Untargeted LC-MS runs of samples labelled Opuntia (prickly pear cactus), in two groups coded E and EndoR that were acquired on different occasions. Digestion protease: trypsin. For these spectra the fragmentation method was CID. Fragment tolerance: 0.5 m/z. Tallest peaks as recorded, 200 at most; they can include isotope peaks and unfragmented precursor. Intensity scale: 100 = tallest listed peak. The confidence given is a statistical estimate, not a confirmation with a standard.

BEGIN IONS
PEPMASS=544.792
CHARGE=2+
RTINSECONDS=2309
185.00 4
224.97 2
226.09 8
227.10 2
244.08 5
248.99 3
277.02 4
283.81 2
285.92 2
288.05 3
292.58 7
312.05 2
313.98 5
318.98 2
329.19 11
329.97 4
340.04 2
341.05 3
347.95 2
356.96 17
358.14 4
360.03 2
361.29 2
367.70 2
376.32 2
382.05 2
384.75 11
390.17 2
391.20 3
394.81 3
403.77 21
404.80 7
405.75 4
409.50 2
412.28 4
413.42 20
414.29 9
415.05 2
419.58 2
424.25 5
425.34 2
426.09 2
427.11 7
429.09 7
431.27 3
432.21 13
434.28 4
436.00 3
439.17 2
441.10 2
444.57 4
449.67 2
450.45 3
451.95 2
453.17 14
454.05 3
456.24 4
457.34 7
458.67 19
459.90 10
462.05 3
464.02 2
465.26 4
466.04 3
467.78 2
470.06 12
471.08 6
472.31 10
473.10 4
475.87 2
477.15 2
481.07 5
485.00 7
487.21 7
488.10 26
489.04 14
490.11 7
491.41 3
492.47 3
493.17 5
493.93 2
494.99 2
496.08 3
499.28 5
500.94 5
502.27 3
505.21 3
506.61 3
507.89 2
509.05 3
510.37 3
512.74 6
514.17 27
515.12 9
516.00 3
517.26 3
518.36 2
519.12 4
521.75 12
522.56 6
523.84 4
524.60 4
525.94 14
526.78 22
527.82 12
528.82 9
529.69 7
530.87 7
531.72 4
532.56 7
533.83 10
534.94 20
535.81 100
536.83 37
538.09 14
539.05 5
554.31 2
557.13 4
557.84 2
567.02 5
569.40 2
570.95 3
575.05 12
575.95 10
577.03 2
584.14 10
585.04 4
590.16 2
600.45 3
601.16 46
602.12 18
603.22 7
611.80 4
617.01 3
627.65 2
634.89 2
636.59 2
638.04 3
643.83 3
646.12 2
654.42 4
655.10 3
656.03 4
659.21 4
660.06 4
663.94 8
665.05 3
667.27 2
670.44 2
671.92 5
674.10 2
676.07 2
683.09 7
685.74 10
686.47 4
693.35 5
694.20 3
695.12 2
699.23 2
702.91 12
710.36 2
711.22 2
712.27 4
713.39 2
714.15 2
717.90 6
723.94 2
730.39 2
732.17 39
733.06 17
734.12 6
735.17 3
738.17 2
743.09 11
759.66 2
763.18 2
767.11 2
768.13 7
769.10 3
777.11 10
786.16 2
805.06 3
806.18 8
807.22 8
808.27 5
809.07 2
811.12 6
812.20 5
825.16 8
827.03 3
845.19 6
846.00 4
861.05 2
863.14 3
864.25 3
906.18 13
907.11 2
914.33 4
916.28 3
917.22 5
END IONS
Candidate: ATALMSPEIR 99%
PTMs: none | Explained intensity: 29% | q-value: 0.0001 | Neutral mass: 1087.569 Da | Order not shown by the fragments: A1-T2, A3-L4, P7-E8
Fragment ions:
535.81 precursor-18^2
601.16 y5
732.17 y6
514.17 y4
488.10 b5
458.67 y8^2
602.12 y5+i
733.06 y6+i
356.96 b4
470.06 b5-18
575.05 b6
584.14 y5-17
515.12 y4+i
914.33 b9
358.14 b4+i
557.13 b6-18
585.04 y5-17+i
288.05 y2